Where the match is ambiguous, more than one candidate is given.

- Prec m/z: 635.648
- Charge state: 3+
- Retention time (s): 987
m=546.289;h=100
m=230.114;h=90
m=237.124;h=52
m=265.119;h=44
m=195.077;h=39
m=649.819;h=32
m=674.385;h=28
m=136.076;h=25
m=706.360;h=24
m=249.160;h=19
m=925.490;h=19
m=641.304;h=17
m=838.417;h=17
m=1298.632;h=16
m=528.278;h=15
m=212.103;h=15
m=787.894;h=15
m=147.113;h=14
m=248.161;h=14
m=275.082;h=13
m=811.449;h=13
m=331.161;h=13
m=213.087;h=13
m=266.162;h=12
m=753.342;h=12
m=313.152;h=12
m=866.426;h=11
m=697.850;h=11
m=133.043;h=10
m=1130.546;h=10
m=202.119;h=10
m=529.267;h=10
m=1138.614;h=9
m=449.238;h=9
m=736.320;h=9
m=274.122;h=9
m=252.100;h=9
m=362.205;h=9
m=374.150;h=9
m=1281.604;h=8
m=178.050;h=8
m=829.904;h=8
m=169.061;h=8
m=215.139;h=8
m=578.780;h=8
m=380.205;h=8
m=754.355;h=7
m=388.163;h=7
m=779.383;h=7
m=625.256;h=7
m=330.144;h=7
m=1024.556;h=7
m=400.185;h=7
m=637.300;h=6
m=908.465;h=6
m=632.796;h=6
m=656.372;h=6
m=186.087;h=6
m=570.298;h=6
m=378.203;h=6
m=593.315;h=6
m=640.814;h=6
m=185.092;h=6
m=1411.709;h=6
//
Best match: TQTYIC[+57.0215]NVNHKPSNTK (99%)
Molecular formula: C80H129N25O27S; Share of listed intensity explained: 79%; Bond coverage: 13 of 15; Neutral mass: 1903.922 Da; Order not fixed by the main ion series: T1-Q2, C6-N7
Assigned peaks: immonium C(cam) 133.043, immonium Y 136.076, y1 147.113, int PS 185.092, a2 202.119, b2-H2O 212.103, b2-NH3 213.087, b2 230.114, int TY-CO 237.124, y2 248.161, int TY 265.119, int HK 266.162, int IC[+57.0215] 274.122, int C[+57.0215]N 275.082, b3-H2O 313.152, b3 331.161, y3 362.205, int C[+57.0215]NV 374.150, int TYI 378.203, int NHK 380.205, int IC[+57.0215]N 388.163, int PSNT 400.185, y4 449.238, y5-H2O 528.278, y5-NH3 529.267, y5 546.289, y11-H2O++ 640.814, y11-NH3++ 641.304, y11++ 649.819, y6-H2O 656.372, y6 674.385, y12-NH3++ 697.850, y12++ 706.360, y13-NH3++ 779.383, y13++ 787.894, y7 811.449, y14-NH3++ 829.904, y14++ 838.417, y8-NH3 908.465, y8 925.490, y9 1024.556, y11-NH3 1281.604, y11 1298.632, y12 1411.709

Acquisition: The biological material was derived from Homo sapiens. Conditions of this sample: material: lung tissue; clinical group: lung squamous cell carcinoma tumor; method: label-free LC-MS/MS, Q Exactive, basic reversed-phase fractionation; fraction: bRPLC fraction 10. Precursor fragmentation: HCD.